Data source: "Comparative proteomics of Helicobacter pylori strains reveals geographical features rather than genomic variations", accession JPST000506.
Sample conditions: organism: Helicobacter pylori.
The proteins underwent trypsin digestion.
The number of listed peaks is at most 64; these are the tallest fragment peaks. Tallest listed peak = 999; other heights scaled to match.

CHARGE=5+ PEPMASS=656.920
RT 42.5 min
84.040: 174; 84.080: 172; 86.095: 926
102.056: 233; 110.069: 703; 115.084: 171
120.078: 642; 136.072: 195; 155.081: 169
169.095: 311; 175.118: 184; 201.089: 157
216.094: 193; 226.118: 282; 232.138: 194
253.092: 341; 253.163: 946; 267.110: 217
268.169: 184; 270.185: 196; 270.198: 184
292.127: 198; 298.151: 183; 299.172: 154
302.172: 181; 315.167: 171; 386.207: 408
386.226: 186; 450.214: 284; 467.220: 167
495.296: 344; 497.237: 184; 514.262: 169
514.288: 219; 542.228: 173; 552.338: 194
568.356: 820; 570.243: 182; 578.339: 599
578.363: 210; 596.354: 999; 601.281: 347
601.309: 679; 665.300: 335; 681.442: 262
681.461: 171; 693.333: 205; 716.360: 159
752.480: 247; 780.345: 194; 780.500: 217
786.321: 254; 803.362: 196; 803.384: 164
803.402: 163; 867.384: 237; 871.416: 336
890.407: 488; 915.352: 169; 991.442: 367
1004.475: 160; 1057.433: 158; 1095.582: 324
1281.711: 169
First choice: IRPQTIAAEDTLHDM[Oxidation]GIFSITSSDSQAM[Oxidation]GR [probable]
Intensity explained: 47% | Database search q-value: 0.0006 | Protein match: Urease subunit beta (ureB, P69996) | Taxon: Helicobacter pylori
What each peak is:
- 596.354: b5
- 253.163: b2-NH3
- 86.095: imm. L/I
- 568.356: a5
- 110.069: imm. H
- 601.309: y6-CH4SO
- 578.339: b5-H2O
- 991.442: y10-CH4SO
- 495.296: b4
- 665.300: y6
- 1095.582: b10
- 450.214: y4
- 102.056: imm. E
- 803.362: y8-CH4SO
- 232.138: y2
- 780.345: y7
- 175.118: y1
- 270.198: b2
- 302.172: internal SIT
- 1004.475: y28+++